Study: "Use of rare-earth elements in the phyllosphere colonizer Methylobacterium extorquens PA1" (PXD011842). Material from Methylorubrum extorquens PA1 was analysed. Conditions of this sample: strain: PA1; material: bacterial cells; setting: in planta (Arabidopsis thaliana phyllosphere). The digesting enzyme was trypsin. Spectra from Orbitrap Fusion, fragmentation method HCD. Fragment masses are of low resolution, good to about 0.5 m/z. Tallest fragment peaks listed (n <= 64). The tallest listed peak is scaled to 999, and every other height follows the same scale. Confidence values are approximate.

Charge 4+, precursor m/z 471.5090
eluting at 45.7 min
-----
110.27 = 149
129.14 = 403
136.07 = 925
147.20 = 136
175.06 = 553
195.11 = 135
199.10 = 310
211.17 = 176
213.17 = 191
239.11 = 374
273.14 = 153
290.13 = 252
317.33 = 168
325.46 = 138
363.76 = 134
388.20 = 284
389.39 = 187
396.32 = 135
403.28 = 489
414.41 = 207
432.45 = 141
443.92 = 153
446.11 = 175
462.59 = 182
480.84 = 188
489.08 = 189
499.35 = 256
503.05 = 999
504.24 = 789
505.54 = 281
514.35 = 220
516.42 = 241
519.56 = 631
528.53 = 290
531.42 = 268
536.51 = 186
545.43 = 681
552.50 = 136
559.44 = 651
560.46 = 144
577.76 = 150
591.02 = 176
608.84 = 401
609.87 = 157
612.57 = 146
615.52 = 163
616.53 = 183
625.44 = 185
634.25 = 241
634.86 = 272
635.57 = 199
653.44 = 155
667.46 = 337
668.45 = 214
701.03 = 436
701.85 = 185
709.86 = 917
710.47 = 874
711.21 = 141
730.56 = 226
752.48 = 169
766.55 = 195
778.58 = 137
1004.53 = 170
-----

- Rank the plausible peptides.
  * LLTHPDRNGIVYTLDR | near certain

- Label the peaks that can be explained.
  503.05	b9^2+
136.07	imm(Y)
709.86	y12^2+
504.24	y4
559.44	b10^2+
519.56	y13^3+
175.06	y1
403.28	y3
608.84	b11^2+
667.46	y5
199.10	a2
290.13	y2
766.55	y6
1004.53	b9
273.14	y2-NH3
778.58	y13^2+